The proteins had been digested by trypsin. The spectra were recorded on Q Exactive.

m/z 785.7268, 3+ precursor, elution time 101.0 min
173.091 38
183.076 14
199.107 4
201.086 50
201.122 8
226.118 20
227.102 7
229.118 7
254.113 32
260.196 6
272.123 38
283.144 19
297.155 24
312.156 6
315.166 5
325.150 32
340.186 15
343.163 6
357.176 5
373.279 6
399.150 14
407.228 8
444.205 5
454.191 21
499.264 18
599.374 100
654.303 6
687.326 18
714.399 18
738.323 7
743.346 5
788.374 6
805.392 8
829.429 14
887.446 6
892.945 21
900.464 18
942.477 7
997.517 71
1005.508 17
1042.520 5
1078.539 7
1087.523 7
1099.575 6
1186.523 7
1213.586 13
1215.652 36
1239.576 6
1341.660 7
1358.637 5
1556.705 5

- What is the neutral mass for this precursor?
  M = (m/z − 1.00728) × 3 = 2354.159 Da.

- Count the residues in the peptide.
  It has 22 residues.

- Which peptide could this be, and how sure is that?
  #1 EAAAEVTNLDKDTPADDPELLK	99%

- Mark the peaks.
  173.091	a2
183.076	b2-H2O
199.107	internal TP
201.086	b2
201.122	internal VT
227.102	internal PE
229.118	internal EV
254.113	b3-H2O
260.196	y2
272.123	b3
315.166	a4
325.150	b4-H2O
340.186	internal PEL
343.163	b4
373.279	y3
399.150	internal PADD
444.205	internal EVTN
454.191	b5-H2O
499.264	y9^2
599.374	y5
654.303	b7-H2O
714.399	y6
829.429	y7
892.945	y16^2
900.464	y8
942.477	y17^2
997.517	y9
1042.520	y19^2
1213.586	y11
1239.576	b12-H2O
1358.637	b13